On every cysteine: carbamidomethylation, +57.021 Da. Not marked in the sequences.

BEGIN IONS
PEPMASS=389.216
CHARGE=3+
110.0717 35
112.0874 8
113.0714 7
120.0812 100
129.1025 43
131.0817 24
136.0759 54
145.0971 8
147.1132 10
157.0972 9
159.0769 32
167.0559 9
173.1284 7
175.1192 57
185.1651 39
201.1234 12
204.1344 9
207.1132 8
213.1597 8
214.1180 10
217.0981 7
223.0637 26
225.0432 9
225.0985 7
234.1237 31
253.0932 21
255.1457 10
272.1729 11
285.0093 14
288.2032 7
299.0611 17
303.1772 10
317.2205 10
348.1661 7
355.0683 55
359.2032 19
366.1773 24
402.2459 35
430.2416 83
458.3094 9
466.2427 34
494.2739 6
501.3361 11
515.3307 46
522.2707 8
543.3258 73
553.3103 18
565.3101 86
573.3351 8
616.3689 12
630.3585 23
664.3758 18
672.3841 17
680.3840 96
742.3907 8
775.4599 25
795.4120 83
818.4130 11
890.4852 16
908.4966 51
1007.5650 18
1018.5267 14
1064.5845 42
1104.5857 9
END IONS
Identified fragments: 175.1192 -> y1; 272.1729 -> y2; 359.2032 -> y3; 430.2416 -> y4; 543.3258 -> y5; 680.3840 -> y6; 795.4120 -> y7; 908.4966 -> y8; 1007.5650 -> y9; 1064.5845 -> y10; 159.0769 -> b2; 255.1457 -> y2-NH3; 207.1132 -> y4-NH3++; 890.4852 -> y8-H2O; 131.0817 -> a2; 129.1025 -> internal GV-CO; 157.0972 -> internal GV; 185.1651 -> internal VI-CO; 213.1597 -> internal VI; 225.0985 -> internal DH-CO; 253.0932 -> internal DH; 366.1773 -> internal IDH; 110.0717 -> H immonium; 112.0874 -> R-NH3 immonium
Ranking: {"TGVIDHLASPR": 0.99}
Modifications: none
Molecular formula: C50H84N16O16
Explained intensity: 50%
Bond coverage: 10 of 10
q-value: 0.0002
Species: Trypanosoma brucei
Residues the ladder does not order: none

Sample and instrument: Sampled organism(s): Trypanosoma brucei. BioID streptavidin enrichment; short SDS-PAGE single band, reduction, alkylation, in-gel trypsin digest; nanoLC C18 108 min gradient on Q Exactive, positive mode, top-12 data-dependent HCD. Recorded for this sample: material: cells; time: bloodstream form. The peptides come from proteins digested with trypsin. Spectra were acquired on Q Exactive. The peak lists were processed by MaxQuant, which moves fragments of known charge to their 1+ m/z.